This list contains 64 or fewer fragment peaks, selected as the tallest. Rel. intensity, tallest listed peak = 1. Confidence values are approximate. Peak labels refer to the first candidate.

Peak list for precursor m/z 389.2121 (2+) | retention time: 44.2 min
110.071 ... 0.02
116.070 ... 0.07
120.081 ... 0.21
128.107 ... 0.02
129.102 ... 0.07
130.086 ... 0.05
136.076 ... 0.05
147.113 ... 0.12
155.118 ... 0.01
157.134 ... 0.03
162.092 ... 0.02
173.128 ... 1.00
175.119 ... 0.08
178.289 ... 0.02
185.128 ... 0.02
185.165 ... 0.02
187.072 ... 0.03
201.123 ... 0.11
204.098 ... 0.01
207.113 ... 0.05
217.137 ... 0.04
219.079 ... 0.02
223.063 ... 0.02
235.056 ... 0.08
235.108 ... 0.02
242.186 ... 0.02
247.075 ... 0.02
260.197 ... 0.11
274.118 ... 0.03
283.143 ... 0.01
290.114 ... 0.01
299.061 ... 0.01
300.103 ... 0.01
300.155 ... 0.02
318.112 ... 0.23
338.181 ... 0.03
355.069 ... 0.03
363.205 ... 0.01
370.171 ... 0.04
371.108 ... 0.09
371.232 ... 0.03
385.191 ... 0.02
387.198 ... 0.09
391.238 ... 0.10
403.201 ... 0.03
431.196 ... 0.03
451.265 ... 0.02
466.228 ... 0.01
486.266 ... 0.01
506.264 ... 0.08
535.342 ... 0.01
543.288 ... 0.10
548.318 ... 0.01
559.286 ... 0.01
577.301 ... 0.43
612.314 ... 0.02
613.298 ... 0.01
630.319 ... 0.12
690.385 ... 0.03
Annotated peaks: 147.113 -> y(1) | 260.197 -> y(2) | 391.238 -> y(3) | 506.264 -> y(4) | 577.301 -> y(5) | 690.385 -> y(6) | 201.123 -> b(2) | 129.102 -> y(1)-18 | 130.086 -> y(1)-17 | 242.186 -> y(2)-18 | 559.286 -> y(5)-18 | 613.298 -> b(6)-18 | 173.128 -> a(2) | 157.134 -> int. LA-28 | 185.128 -> int. LA | 187.072 -> int. AD | 219.079 -> int. DM-28 | 247.075 -> int. DM | 300.155 -> int. LAD | 318.112 -> int. ADM | 431.196 -> int. LADM
Shortlist: {"SLADMIK": "very strong"}
Mods: none
Calculated mass: 776.4102 Da
Share of listed intensity explained: 63%
Bond coverage: 6 of 6
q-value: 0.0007
Observed mass: 776.410 Da
Order not fixed by the main ion series: none

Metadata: Peptides were generated by digestion with trypsin. The spectra come from LTQ Orbitrap, and fragmentation was by HCD.